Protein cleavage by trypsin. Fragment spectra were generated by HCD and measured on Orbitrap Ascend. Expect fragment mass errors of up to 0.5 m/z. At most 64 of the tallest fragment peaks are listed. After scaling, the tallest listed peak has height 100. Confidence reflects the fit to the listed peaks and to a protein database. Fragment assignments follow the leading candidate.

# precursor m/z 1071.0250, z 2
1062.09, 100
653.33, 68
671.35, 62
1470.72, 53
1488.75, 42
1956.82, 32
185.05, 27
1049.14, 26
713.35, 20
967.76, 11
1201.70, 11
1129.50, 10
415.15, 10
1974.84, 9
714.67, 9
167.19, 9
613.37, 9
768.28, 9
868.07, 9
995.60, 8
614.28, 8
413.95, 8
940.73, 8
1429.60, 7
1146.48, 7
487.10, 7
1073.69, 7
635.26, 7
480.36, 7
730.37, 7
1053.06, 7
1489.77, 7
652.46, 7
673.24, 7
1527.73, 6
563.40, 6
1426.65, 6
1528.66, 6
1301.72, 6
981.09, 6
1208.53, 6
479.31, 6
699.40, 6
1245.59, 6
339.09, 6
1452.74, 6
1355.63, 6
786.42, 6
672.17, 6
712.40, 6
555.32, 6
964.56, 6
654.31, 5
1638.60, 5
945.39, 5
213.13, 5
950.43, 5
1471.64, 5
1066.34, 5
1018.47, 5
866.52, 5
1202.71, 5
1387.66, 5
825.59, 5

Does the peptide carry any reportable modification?
Modified: yes (a heavy SILAC label on R1 and a heavy SILAC label on R22).

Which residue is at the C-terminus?
It is arginine (R).

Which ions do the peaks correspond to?
185.05 is y1 +R[+10.0083]; 671.35 is y6; 786.42 is y7 +D; 1146.48 is y11; 1245.59 is y12 +V; 1387.66 is y14 +AA; 1488.75 is y15 +T; 1974.84 is y21; 653.33 is b7; 825.59 is b9 +TA; 995.60 is b11 +AV; 1208.53 is b14 +GGV; 1355.63 is b15 +F; 1470.72 is b16 +D; 1956.82 is b21; 167.19 is y1-H2O; 768.28 is y7-H2O; 1129.50 is y11-NH3; 635.26 is b7-H2O; 1452.74 is b16-H2O; 1062.09 is precursor-H2O²⁺; 672.17 is y6 13C; 1489.77 is y15 13C

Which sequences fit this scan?
R[+10.0083]GTGGVDTAAVGGVFDVSNADR[+10.0083]
Confidence in the match: 99%

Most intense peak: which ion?
The signal at m/z 1062.09 corresponds to precursor-H2O²⁺, namely the whole peptide after loss of water.

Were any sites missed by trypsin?
No, none.

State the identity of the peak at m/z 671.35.
m/z 671.35: y6, the last 6 residues (VSNADR), charge 1+.

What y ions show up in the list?
y1, y6, y7, y11, y12, y14, y15 and y21.